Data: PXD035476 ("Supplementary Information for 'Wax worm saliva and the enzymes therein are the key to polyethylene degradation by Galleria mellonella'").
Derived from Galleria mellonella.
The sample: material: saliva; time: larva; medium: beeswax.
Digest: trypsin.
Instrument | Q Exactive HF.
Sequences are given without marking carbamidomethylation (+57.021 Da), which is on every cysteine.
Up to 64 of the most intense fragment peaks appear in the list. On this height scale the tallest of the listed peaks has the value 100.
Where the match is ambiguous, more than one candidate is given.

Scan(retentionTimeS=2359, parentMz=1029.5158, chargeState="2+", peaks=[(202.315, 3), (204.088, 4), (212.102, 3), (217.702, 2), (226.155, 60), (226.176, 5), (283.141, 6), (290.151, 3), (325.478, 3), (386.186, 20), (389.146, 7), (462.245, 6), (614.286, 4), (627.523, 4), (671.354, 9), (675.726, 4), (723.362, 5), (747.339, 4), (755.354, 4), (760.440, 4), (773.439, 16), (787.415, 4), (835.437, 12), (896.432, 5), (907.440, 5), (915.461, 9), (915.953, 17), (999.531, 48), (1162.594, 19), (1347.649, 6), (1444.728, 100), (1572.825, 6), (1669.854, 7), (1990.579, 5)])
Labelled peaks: 462.245 y3; 773.439 y6; 999.531 y8; 1162.594 y9; 1347.649 y11; 1444.728 y12; 1572.825 y13; 1669.854 y14; 835.437 y14(2+); 915.461 y15(2+); 389.146 b3; 614.286 b5; 896.432 b8; 212.102 PN internal; 226.155 PK internal; 283.141 PNA internal; 386.186 CPK internal; 671.354 PKPNAY internal
Proposed peptide: LDCPKPNAYPEPTITWR
Est. probability: 99%
Mods: only the fixed ones
Error: +6.3 ppm
Explained intensity: 82%
Bonds covered: 9 of 16
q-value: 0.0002
Residues the ladder does not order: L1-D2, N7-A8, P10-E11, P12-I14, T15-R17